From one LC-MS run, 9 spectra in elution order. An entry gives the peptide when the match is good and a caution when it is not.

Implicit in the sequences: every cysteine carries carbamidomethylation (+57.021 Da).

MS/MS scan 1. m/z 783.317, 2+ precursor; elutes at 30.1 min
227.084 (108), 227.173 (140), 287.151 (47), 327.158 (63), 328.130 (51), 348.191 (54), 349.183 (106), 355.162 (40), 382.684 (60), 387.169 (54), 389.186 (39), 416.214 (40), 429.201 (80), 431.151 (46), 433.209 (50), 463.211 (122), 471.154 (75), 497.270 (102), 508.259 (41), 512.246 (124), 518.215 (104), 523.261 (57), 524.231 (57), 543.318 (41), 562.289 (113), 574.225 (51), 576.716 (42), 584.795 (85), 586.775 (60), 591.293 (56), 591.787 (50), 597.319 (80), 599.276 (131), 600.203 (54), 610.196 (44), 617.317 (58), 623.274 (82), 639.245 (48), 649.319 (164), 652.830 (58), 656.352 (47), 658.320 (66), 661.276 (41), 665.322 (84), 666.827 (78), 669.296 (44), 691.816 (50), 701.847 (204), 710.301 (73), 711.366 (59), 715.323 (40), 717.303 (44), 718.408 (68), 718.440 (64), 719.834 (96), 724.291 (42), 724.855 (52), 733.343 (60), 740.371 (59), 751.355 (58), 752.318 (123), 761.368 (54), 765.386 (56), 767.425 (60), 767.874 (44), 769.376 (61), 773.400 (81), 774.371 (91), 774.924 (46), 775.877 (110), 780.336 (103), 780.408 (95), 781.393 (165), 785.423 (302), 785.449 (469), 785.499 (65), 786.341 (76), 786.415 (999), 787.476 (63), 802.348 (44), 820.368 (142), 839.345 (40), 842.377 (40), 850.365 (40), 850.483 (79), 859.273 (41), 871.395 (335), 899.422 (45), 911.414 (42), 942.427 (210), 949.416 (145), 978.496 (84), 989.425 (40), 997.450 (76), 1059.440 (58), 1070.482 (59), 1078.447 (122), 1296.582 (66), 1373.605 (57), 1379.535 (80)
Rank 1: WGDEEEEEVDNSK
Match confidence: 0.90
Modifications: none; Explained intensity: 9%
Peaks accounted for: y3 348.191 | y4 463.211 | y5 562.289 | y7 820.368 | y8 949.416 | y9 1078.447 | y12 1379.535 | y7-H2O 802.348

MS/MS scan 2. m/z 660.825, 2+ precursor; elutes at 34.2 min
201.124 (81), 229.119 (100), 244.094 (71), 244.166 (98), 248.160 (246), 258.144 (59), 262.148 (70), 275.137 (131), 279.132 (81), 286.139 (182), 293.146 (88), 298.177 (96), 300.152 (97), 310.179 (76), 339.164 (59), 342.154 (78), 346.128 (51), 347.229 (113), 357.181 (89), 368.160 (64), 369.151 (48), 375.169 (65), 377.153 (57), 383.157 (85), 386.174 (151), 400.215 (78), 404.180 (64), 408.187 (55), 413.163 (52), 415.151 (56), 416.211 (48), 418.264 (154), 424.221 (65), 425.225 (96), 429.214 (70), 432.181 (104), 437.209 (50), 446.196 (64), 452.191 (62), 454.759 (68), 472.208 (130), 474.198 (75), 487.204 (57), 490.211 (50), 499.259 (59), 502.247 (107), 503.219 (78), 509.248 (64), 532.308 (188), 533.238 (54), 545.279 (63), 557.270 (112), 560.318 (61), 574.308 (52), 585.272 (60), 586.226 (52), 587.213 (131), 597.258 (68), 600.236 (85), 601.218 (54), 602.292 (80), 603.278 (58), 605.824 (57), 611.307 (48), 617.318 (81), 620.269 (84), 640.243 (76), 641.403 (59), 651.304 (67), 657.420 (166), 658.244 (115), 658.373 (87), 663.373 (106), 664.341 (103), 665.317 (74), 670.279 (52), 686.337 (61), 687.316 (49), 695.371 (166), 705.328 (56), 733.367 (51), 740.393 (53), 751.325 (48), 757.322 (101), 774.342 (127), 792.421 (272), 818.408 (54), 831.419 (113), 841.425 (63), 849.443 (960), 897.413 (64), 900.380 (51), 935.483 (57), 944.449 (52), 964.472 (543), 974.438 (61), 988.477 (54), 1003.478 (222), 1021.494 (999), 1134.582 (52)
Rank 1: ADLGDGPYNAVTK
Match confidence: 0.99
Modifications: none; Explained intensity: 46%
Peaks accounted for: y2 248.160 | y3 347.229 | y4 418.264 | y5 532.308 | y6 695.371 | y7 792.421 | y8 849.443 | y8++ 425.225 | y9 964.472 | y10 1021.494 | y11 1134.582 | b3 300.152 | b4 357.181 | b5 472.208 | b10 974.438 | y10-H2O 1003.478 | y10-H2O++ 502.247 | b4-H2O 339.164 | internal-VT 201.124 | internal-DL 229.119 | internal-DLG 286.139

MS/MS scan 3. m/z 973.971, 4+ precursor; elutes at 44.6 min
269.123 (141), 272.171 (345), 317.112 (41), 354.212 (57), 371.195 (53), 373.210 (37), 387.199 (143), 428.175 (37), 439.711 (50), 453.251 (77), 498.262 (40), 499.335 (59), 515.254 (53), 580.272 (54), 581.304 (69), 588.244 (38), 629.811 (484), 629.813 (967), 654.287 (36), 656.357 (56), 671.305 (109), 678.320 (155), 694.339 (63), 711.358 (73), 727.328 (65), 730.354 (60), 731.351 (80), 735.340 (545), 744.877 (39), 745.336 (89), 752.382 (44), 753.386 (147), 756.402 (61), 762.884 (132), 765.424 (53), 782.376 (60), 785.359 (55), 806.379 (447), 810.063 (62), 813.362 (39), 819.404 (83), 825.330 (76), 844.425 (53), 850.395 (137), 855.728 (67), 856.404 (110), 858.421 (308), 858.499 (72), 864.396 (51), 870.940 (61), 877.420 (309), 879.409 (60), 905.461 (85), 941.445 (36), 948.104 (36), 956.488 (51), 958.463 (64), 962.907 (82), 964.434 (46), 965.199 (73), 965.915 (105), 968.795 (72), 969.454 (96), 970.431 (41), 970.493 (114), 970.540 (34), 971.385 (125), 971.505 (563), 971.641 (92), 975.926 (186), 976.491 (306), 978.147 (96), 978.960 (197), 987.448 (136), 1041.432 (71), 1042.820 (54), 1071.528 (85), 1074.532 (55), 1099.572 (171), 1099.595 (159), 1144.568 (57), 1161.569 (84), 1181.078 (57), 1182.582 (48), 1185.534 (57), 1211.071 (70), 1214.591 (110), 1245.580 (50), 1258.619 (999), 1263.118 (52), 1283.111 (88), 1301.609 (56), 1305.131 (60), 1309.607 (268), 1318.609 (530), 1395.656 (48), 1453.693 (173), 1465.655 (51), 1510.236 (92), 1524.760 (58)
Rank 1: GSNGSAPVKPTNQATLNTSSNLYGM[+15.9949]GAPGGGLAAGYQDPR
Match confidence: 0.90
Modifications: oxidation on M25; Explained intensity: 37%
Peaks accounted for: y2 272.171 | y3 387.199 | y4 515.254 | y5 678.320 | y6 735.340 | y7 806.379 | y8 877.420 | y12 1161.569 | y13 1258.619 | y13++ 629.813 | y24++ 1185.534 | b16-H2O++ 753.386 | b25-NH3++ 1245.580 | b27-NH3++ 1309.607 | precursor-H2O++++ 969.454 | internal-PGGG 269.123

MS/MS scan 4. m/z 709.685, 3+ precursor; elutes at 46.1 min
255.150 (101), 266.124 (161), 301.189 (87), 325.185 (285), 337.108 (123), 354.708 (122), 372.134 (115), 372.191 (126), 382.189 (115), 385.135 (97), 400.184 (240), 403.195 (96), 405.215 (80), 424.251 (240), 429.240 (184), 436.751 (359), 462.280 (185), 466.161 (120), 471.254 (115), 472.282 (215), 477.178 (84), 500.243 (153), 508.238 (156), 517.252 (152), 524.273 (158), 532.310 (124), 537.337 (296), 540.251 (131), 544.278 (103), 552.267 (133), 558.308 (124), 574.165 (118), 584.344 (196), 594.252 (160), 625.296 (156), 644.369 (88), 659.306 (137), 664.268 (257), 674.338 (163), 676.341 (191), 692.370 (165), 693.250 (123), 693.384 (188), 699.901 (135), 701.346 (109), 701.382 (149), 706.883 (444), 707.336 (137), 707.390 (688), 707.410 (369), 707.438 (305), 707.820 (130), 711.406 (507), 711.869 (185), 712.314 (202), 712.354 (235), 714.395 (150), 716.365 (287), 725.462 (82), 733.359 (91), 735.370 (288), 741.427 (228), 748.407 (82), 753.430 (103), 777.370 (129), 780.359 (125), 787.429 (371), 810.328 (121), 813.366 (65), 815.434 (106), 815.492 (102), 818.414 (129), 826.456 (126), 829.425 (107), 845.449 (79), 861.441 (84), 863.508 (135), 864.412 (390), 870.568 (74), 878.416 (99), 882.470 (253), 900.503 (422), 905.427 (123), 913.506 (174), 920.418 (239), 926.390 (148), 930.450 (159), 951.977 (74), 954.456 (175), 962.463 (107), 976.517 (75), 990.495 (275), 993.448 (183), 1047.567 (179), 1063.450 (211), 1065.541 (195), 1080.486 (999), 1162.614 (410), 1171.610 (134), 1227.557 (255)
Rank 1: VSKPLNNFFSEENLETMK
Match confidence: 0.90
Modifications: none; Explained intensity: 19%
Peaks accounted for: y4 508.238 | y6 735.370 | y7 864.412 | y8 993.448 | y9 1080.486 | y10 1227.557 | b7 753.430 | b8 900.503 | b9 1047.567 | y9-NH3 1063.450 | y16-NH3++ 962.463 | b8-H2O 882.470

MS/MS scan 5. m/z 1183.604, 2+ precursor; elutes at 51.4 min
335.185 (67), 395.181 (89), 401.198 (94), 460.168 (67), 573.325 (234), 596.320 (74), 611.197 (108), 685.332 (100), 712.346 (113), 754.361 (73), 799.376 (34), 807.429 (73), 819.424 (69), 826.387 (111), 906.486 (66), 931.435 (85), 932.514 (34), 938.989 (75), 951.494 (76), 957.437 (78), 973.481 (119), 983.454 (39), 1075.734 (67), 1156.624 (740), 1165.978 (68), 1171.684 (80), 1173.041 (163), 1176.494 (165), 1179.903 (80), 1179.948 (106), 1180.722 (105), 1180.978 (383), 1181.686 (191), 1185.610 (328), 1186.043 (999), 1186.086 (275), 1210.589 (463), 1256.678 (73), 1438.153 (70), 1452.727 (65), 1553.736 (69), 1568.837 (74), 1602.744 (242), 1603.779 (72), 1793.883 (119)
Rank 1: AGQLWENPSQVPQSTGLPISEK
Match confidence: 0.60
Not ruled out: another sequence or form, 0.40
Peaks accounted for: y5 573.325 | y11 1156.624 | b6 685.332 | b7 799.376 | b9 983.454 | b11 1210.589 | b17 1793.883

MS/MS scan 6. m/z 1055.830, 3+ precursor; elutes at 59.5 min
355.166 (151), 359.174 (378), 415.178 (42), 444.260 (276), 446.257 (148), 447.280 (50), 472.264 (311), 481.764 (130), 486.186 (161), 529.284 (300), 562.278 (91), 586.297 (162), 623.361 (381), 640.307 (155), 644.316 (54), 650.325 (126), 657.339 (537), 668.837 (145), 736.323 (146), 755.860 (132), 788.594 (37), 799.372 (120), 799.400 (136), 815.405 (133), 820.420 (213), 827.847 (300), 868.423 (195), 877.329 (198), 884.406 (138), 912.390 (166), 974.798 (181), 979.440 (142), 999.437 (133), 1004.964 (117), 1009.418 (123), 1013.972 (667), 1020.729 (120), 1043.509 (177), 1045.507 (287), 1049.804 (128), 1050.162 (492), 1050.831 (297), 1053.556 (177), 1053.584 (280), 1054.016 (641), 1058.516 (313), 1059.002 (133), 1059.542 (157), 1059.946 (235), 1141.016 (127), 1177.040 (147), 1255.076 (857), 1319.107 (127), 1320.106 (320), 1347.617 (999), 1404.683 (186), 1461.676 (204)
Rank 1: IMNLGGAGTADGVAAVLGDNDDDDAVDPHLTR
Match confidence: 0.90
Modifications: none; Explained intensity: 43%
Peaks accounted for: y5 623.361 | y15++ 827.847 | y19++ 1004.964 | y25++ 1255.076 | y27++ 1319.107 | y28++ 1347.617 | b3 359.174 | b4 472.264 | b5 529.284 | b6 586.297 | b7 657.339 | b9 815.405 | b7-NH3 640.307 | b10-H2O 868.423 | a4 444.260 | precursor-NH3+++ 1050.162

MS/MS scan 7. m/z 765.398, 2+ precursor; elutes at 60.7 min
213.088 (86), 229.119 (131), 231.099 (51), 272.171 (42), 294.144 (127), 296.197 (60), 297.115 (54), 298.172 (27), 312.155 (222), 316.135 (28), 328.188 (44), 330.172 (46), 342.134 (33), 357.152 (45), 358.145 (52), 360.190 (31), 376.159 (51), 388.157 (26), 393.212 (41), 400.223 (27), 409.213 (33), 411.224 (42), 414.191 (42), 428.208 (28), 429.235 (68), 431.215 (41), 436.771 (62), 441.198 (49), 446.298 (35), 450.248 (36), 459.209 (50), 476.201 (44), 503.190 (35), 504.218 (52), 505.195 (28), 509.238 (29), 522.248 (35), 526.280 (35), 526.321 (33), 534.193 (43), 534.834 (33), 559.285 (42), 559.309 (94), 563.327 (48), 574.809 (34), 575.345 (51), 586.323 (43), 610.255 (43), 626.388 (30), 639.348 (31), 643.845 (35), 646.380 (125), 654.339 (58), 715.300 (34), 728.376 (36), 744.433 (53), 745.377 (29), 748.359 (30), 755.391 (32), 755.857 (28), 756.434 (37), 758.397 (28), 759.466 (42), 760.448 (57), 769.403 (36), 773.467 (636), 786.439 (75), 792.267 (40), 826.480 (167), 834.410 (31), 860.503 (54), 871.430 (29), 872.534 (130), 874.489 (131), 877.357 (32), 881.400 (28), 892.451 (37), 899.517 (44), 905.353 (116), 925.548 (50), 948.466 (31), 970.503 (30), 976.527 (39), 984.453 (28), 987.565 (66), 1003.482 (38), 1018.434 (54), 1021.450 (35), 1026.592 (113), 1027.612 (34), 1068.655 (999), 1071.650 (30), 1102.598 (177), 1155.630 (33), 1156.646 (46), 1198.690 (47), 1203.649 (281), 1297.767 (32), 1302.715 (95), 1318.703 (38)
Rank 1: NPYETVEALLQPR
Match confidence: 0.90
Modifications: none; Explained intensity: 9%
Peaks accounted for: y2 272.171 | y3 400.223 | y5 626.388 | y7 826.480 | y8 925.548 | y9 1026.592 | y10 1155.630 | y11 1318.703 | b4 504.218 | b3-H2O 357.152 | b3-NH3 358.145

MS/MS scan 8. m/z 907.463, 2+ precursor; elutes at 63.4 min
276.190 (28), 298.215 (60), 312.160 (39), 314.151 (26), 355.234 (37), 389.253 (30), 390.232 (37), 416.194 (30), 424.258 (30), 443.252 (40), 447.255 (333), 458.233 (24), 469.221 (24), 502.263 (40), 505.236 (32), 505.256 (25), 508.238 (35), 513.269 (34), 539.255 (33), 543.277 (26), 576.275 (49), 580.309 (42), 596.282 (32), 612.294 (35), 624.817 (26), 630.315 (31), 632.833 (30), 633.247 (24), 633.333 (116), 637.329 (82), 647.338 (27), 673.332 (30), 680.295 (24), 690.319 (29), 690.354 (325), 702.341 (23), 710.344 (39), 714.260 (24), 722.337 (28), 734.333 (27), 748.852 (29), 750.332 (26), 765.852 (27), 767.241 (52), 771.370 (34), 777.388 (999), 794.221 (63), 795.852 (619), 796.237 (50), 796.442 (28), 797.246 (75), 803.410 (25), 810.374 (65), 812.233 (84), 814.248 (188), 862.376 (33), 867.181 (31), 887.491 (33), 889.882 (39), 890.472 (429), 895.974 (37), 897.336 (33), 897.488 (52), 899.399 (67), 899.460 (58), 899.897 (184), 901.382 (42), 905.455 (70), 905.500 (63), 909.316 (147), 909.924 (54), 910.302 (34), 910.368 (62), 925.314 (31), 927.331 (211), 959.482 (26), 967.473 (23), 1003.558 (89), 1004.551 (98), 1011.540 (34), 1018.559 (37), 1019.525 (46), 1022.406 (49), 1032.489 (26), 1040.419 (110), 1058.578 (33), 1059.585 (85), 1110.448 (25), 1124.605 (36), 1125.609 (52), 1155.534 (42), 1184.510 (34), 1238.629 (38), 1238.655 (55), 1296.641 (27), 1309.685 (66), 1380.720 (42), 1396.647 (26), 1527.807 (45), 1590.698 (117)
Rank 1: GASAFAANLNFLGNAFTK
Match confidence: 0.90
Modifications: none; Explained intensity: 8%
Peaks accounted for: y5 580.309 | y6 637.329 | y8 897.488 | y9 1011.540 | y10 1124.605 | y11 1238.655 | y12 1309.685 | y13 1380.720 | y14 1527.807 | b6 505.236 | b7 576.275 | b8 690.319 | b9 803.410 | b5-H2O 416.194

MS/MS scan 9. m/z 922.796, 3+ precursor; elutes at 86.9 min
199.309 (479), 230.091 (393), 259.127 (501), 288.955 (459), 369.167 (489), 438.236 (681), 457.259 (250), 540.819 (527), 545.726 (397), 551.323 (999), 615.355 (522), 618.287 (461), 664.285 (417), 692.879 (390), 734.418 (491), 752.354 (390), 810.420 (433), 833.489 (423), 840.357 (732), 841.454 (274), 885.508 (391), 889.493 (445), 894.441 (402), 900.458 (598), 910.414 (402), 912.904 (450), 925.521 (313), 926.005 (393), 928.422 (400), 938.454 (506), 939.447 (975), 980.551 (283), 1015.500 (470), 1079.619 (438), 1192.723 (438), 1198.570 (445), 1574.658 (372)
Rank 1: VPPPPVFVFVLDTCM[+15.9949]IEEELGYAK
Match confidence: 0.90
Modifications: oxidation on M15; Explained intensity: 29%
Peaks accounted for: y4 438.236 | y5 551.323 | y8 938.454 | y10 1198.570 | y13 1574.658 | b7 734.418 | b8 833.489 | b9 980.551 | b10 1079.619 | b11 1192.723

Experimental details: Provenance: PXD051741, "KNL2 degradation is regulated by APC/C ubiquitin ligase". This one is from Arabidopsis thaliana. The proteins were cleaved with trypsin. Spectra from maXis.